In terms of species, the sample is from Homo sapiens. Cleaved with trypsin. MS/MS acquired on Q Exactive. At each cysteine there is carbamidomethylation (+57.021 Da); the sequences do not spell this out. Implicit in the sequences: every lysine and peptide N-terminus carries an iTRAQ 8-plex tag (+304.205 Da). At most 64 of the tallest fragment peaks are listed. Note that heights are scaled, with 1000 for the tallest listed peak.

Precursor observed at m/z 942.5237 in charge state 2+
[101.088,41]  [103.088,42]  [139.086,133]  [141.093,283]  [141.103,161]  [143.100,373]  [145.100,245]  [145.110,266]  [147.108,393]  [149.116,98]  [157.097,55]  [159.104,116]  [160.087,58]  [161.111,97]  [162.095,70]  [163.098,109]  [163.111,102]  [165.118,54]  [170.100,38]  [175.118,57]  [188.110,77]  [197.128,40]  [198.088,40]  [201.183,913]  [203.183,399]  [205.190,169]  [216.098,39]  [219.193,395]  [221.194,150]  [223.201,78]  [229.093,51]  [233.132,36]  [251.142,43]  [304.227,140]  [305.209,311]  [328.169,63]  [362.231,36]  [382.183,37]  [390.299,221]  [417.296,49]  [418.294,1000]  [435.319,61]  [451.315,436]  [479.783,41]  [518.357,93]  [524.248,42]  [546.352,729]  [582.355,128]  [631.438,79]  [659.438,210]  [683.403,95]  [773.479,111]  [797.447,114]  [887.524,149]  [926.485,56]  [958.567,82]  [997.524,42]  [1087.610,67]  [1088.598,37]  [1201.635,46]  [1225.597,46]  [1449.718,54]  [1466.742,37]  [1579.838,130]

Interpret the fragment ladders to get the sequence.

The precursor m/z of 942.5237 at charge 2+ translates to a neutral mass of 1883.033 Da.

For the y series, read from the C-terminus and start from water plus a proton (19.018):
y1 451.315: +432.297 = K(+304.21)
y2 582.355: +131.040 = M
y3 683.403: +101.048 = T
y4 797.447: +114.044 = N
y5 926.485: +129.038 = E
y6 997.524: +71.039 = A
y8 1225.597: +228.073 = possibly N + N
y10 1466.742: +241.145 = a gap that could be L/I + Q
Subtract the last y ion from the whole peptide (MH+): 417.30 = L/I with the terminal +304.21

b ladder as read from the N-terminus, with a proton (1.007) as the base:
b1 418.294: +417.287 = L/I with the terminal +304.21
b2 546.352: +128.058 = Q
b3 659.438: +113.086 = L/I
b4 773.479: +114.041 = N
b5 887.524: +114.045 = N
b6 958.567: +71.043 = A
b7 1087.610: +129.043 = E
b8 1201.635: +114.025 = N
What remains between the final b ion and the whole peptide (MH+, less water)? 664.39 = a gap that this step does not resolve

The matched sequence, IQINNAENTMK, has a theoretical mass of 1883.040 Da. The mass differences alone cannot distinguish L from I.

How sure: very high
Annotated peaks: b1+ at 418.294; b2+ at 546.352; y1+ at 451.315; whole tag at 305.209; a1+ at 390.299; b3+ at 659.438; b5+ at 887.524; y2+ at 582.355; y4+ at 797.447; b4+ at 773.479; y3+ at 683.403; a2+ at 518.357; b6+ at 958.567; a3+ at 631.438; b7+ at 1087.610; y5+ at 926.485; y10-NH3+ at 1449.718; b8+ at 1201.635; y8+ at 1225.597; y6+ at 997.524; y10+ at 1466.742